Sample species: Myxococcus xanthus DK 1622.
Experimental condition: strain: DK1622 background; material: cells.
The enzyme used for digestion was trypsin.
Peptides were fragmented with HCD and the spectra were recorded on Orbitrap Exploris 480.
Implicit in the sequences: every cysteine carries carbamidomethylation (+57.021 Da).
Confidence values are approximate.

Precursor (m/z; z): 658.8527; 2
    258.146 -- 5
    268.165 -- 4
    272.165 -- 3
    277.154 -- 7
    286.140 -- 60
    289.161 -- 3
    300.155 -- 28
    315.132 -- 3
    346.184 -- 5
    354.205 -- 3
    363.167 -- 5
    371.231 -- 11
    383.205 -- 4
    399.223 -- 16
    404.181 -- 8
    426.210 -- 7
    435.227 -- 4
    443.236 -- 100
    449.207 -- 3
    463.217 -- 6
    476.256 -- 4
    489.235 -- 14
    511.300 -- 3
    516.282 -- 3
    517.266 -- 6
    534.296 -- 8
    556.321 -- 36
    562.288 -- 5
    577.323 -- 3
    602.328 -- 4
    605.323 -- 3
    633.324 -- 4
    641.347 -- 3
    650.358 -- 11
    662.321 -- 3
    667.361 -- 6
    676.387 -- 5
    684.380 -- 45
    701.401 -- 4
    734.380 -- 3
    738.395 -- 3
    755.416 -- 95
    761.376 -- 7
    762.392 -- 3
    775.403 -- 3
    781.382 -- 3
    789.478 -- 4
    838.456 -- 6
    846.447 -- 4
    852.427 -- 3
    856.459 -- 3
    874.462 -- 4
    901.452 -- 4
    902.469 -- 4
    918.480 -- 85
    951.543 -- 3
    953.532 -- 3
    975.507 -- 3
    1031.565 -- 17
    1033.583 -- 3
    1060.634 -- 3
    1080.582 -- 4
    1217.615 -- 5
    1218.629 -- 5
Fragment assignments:
ion	m/z
y3	289.16
y4	346.18
y5	443.24
y6	556.32
y7	684.38
y8	755.42
y9	918.48
y10	1031.57
y10++	516.28
b3	286.14
b4	399.22
b5	562.29
b6	633.32
b7	761.38
b8	874.46
y5-NH3	426.21
y8-NH3	738.40
y9-NH3	901.45
b8-H2O	856.46
a3	258.15
a4	371.23
a5	534.30
int. LPG	268.17
int. LY	277.15
int. GEL	300.16
int. YAQ	363.17
int. GELY	463.22
Assignment: VGELYAQLPGGGR
Estimated probability: 99%
Elemental formula: C58H93N17O18 | Explained intensity: 79% | Taxon: Myxococcus xanthus | Precursor neutral mass: 1315.691 Da | Stretches of unproven order: V1-E3, G11-R13
Probably co-isolated: KSETFSTAADGQTQVEIHVLQGER, 4+, precursor 658.58. Ions: y5 602.33, y7 838.46, y8 951.54, y9 1080.58